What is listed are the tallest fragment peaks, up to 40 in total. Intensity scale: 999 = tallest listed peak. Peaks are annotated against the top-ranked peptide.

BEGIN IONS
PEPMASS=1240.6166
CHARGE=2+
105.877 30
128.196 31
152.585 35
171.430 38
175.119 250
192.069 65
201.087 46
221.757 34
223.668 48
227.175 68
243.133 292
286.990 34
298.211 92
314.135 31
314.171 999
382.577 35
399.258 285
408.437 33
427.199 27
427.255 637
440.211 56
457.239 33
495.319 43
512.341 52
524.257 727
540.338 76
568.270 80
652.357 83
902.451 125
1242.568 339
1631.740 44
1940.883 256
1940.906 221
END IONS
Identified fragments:
- y1 +R, 175.12
- y3 +HD, 427.20
- y4 +P, 524.26
- y5 +K, 652.36
- y7 +SY, 902.45
- y10 +PNE, 1242.57
- y16, 1940.88
- b2 +IE, 243.13
- b3 +A, 314.17
- b4 +L, 427.26
- b5 +L, 540.34
- a4, 399.26
- a5, 512.34
- internal EA, 201.09
- internal LL, 227.18
- internal ALL, 298.21
- internal PVNE, 440.21
- internal PVNEQ, 568.27
ID: IEALLPVNEQMPNESYKPHDR
Assignment confidence: confident
Modifications: none
Molecular formula: C108H170N30O35S
Error: +0.8 ppm
Matched intensity: 86%
Backbone bonds with an ion: 10 of 20
Taxon: Bacillus subtilis
Order not fixed by the main ion series: I1-E2, P6-M11, P12-E14, S15-Y16, H19-D20

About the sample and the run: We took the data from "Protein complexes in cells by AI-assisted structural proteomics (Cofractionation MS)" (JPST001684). Species: Bacillus subtilis subsp. subtilis str. 168. Experimental condition: strain: 168. Proteolysis: trypsin. Run on Q Exactive.